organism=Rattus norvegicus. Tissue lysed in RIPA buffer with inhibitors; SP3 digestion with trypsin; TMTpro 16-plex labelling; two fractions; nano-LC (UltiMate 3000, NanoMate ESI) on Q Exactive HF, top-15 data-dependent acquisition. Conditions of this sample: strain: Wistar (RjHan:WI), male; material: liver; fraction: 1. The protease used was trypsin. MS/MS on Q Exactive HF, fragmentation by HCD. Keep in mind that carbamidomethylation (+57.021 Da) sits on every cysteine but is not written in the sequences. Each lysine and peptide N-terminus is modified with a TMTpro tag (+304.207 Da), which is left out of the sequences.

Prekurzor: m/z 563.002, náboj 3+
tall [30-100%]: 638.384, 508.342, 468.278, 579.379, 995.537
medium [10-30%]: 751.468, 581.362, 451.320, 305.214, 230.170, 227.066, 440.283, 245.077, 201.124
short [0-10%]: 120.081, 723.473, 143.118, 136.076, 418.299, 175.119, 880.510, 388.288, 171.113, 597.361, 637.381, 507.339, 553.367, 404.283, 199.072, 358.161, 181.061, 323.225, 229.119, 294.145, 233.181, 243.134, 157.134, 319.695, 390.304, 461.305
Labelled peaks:
mz,ion
451.320,y1
508.342,y2
579.379,y3
468.278,b1
581.362,b2
638.384,b3
751.468,b4
880.510,b5
995.537,b6
440.283,a1
553.367,a2
723.473,a4
143.118,internal LG-CO
171.113,internal LG
201.124,internal DL-CO
227.066,internal ED-H2O
229.119,internal DL
243.134,internal IE
245.077,internal ED
358.161,internal IED
136.076,imm. Y
305.214,intact tag
Assignment: YLGIEDLAGK - confident
Modified residues: only the fixed ones | Molecular formula: C65[13C]14H129N13[15N]4O22 | Calculated monoisotopic mass: 1685.9849 Da | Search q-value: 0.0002 | Protein: Urocanate hydratase (Uroc1, D3ZIC2) | Residues: 233-242 | Protein's organism: Rattus norvegicus | Measured neutral mass: 1685.984 Da | Stretches of unproven order: none